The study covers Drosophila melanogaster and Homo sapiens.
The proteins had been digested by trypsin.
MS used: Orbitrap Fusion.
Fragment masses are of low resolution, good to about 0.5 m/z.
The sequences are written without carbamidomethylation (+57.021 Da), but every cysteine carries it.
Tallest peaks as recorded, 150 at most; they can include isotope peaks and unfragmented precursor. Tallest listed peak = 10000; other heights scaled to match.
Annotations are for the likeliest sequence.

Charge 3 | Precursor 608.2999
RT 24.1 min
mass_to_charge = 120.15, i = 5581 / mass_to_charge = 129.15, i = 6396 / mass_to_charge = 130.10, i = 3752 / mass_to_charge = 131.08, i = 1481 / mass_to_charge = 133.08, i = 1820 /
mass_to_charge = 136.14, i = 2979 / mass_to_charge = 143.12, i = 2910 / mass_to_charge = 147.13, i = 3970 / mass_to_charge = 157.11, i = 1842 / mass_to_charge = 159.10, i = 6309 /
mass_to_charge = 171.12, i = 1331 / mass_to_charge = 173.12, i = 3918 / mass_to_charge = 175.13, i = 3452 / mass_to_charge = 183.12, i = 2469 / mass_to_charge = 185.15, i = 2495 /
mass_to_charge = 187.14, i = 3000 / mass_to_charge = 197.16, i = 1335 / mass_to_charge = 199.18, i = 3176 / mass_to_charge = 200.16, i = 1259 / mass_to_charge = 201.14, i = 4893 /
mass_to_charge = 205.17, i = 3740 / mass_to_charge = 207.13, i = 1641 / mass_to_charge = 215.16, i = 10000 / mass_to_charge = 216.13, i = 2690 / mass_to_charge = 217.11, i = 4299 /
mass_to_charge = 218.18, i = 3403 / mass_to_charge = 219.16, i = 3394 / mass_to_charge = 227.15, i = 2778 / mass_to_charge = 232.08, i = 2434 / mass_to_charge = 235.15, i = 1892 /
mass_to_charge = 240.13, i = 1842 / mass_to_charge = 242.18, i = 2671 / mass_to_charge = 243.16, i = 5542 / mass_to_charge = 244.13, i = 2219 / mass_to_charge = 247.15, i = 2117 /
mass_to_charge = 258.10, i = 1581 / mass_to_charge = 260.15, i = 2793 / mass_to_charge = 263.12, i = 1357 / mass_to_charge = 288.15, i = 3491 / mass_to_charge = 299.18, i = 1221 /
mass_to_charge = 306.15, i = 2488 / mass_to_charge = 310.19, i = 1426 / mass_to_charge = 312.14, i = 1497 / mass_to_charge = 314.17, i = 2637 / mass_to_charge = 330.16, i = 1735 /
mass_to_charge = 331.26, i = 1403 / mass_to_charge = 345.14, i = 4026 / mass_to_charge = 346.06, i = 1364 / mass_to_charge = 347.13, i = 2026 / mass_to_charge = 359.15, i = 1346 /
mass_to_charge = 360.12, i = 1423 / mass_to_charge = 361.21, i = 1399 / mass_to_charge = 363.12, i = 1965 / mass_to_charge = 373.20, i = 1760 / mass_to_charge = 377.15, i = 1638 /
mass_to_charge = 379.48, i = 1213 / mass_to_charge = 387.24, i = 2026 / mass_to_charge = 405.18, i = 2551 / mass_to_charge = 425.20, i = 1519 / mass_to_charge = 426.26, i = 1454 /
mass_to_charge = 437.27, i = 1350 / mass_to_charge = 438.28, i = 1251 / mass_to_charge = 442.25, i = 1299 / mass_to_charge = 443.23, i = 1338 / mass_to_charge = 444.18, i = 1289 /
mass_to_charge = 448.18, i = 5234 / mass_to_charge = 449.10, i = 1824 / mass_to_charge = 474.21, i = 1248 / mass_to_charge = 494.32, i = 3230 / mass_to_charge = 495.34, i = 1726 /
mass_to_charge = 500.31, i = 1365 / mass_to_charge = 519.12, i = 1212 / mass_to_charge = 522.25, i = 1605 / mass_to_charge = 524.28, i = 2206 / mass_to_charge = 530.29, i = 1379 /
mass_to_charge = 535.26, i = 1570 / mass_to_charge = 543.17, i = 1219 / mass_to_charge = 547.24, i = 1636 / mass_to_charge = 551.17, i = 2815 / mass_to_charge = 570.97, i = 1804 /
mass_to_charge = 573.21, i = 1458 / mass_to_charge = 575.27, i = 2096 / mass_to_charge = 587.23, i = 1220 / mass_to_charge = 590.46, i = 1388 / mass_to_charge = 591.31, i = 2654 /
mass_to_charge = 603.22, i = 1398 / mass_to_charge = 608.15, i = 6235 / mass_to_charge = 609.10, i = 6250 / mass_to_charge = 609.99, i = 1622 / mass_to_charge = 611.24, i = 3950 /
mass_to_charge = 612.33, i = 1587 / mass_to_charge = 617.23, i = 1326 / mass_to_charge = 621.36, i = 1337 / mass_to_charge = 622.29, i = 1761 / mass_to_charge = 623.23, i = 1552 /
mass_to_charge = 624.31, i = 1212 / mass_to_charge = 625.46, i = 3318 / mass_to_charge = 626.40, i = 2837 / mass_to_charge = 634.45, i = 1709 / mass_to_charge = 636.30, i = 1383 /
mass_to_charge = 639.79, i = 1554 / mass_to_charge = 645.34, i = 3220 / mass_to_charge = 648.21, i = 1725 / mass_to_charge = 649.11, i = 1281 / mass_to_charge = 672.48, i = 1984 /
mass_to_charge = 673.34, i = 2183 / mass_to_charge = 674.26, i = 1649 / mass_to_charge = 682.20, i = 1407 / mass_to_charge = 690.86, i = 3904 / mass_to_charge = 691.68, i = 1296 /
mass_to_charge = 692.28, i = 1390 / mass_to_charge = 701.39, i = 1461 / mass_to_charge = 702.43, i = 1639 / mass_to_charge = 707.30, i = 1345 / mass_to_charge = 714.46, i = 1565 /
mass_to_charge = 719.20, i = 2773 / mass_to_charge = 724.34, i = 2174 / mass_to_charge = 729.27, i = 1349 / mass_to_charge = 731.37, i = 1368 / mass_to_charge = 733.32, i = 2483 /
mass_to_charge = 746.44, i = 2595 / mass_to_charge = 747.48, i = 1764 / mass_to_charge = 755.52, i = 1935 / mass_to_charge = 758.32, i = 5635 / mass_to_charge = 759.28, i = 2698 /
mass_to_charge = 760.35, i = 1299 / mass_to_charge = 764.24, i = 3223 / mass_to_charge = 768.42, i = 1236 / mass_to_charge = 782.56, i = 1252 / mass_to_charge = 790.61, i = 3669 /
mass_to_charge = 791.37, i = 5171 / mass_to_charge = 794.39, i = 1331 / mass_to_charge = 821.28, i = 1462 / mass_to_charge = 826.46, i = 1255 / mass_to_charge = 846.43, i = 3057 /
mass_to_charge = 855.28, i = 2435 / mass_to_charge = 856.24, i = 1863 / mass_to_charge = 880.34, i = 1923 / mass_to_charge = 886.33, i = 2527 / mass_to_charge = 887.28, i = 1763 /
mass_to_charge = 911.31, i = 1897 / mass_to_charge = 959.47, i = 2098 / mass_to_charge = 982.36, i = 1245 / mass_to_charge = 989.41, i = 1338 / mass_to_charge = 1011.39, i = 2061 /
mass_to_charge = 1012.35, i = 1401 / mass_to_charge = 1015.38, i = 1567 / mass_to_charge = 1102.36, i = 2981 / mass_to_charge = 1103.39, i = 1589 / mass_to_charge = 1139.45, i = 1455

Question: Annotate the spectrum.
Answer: 120.15 -> imm(F), 129.15 -> y(1)-H2O, 147.13 -> y(1), 215.16 -> a(2), 243.16 -> b(2), 314.17 -> b(3), 347.13 -> y(3), 443.23 -> b(4), 494.32 -> y(4), 622.29 -> y(5), 634.45 -> y(10)^2, 690.86 -> y(11)^2, 755.52 -> y(12)^2, 791.37 -> y(13)^2, 880.34 -> y(7), 1011.39 -> y(8), 1012.35 -> y(8) M+1, 1139.45 -> y(9)

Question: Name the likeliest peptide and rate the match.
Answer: LEAELQQMEEKFEAK
Conf.: confident

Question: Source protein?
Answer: Brahma-associated protein 111kD (Bap111, Q9BIW6, Drosophila melanogaster), residues 266 to 280.

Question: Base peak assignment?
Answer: The peak at m/z 215.16 is assigned to a(2), which represents the first 2 residues (LE), charge 1+, minus CO.